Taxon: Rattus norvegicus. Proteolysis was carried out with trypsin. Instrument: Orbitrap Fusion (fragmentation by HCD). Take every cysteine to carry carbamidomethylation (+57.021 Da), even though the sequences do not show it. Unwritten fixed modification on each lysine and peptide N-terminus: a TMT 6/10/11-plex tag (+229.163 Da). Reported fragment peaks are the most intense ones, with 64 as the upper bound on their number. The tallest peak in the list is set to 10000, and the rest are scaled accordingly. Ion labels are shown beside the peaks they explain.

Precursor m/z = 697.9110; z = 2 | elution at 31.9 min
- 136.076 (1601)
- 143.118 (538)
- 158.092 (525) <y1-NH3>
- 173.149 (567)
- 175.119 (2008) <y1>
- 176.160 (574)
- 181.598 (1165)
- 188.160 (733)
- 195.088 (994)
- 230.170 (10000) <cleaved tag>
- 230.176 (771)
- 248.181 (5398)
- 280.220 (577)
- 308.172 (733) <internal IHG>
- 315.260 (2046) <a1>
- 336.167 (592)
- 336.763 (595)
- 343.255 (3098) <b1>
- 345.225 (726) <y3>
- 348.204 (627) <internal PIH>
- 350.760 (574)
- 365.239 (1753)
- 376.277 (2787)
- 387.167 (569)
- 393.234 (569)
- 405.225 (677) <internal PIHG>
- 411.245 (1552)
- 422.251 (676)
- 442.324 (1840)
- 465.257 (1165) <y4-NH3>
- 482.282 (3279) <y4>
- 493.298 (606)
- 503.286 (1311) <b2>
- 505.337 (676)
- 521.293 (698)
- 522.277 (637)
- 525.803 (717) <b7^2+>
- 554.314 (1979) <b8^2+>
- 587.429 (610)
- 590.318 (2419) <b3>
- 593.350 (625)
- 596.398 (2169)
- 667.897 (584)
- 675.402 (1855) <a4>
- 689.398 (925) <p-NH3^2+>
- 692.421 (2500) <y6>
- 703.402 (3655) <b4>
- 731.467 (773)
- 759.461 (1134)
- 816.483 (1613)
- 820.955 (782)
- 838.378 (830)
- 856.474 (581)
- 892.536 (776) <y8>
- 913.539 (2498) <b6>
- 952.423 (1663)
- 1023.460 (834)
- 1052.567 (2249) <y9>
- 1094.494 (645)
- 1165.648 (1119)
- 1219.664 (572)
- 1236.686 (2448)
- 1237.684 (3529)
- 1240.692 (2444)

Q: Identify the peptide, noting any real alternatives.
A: LCSIPIHGIR - confident, 99%

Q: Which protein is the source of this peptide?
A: Inositol monophosphatase 1 (Impa1, P97697), residues 182 to 191.